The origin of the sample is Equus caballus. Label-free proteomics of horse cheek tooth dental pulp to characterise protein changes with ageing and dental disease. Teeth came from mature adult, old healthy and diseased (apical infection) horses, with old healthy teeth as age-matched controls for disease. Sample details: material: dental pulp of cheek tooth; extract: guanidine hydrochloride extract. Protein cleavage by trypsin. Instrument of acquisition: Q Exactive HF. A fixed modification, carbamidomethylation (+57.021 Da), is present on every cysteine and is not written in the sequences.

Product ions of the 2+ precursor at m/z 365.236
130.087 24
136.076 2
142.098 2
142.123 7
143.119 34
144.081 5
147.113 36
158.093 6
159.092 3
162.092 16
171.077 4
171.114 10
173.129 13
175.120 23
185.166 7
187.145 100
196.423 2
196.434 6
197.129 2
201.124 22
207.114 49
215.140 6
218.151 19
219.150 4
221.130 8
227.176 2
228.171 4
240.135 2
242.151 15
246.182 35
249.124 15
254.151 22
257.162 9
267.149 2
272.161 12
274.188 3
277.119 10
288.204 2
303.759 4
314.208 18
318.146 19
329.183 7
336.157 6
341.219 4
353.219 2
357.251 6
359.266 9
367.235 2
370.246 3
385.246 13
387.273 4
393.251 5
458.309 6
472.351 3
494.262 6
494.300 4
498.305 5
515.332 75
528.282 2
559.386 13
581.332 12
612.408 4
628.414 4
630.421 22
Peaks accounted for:
175.120 → y1
274.188 → y2
387.273 → y3
458.309 → y4
515.332 → y5
628.414 → y6
215.140 → b2
272.161 → b3
158.093 → y1-NH3
257.162 → y2-NH3
370.246 → y3-NH3
498.305 → y5-NH3
197.129 → b2-H2O
254.151 → b3-H2O
187.145 → a2
242.151 → internal-LGA
341.219 → internal-GALV
Proposed peptide: TLGALVR
Assignment confidence: 99%
Runners-up: none
Mods: none
Molecular formula: C32H60N10O9
Explained intensity: 37%
Bonds covered: 6 of 6
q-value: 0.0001
From protein: Peroxisomal multifunctional enzyme type 2 (HSD17B4, A0A3Q2L8I3)
Residues: 487-493
Protein's organism: Equus caballus
Observed mass: 728.457 Da
Probably mixed in: VASLLVK, 2+, precursor 365.25. Ions: y1 147.113, b2 171.114, y2 246.182, y3 359.266, y4 472.351, y5 559.386, y6 630.421